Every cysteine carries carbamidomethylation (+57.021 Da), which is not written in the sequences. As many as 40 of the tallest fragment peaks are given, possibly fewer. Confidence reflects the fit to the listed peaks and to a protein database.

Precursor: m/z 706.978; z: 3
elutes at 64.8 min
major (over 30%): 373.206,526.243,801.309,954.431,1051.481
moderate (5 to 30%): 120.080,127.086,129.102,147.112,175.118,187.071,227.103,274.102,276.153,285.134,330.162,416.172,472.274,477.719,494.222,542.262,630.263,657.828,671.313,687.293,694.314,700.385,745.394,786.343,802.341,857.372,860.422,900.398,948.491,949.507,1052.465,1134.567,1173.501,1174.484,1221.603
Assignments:
y1+ +R: 175.118
y4+ +YFG: 542.262
y5+ +E: 671.313
y6+ +D: 786.343
y7+ +A: 857.372
y8+ +P: 954.431
y8++: 477.719
y9+ +P: 1051.481
y9++: 526.243
b5+: 694.314
y15-NH3++: 900.398
b2-H2O+: 285.134
imm(F): 120.080
Best hit: K[+43.0058]MLYDMENPPADEYFGR 0.80 / [+43.0058]-KMLYDMENPPADEYFGR 0.05
Same sequence; the site is what is uncertain.
Taxon: Homo sapiens

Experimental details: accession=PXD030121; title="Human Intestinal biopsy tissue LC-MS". Sample species: Homo sapiens. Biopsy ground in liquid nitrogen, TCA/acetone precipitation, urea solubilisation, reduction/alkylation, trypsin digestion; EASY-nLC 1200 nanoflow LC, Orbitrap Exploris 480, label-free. Experimental condition: material: colon biopsy tissue; clinical group: severe ulcerative colitis; treatment: none (no infliximab history). The proteins were cleaved with trypsin. Instrument and fragmentation method: Orbitrap Exploris 480, HCD.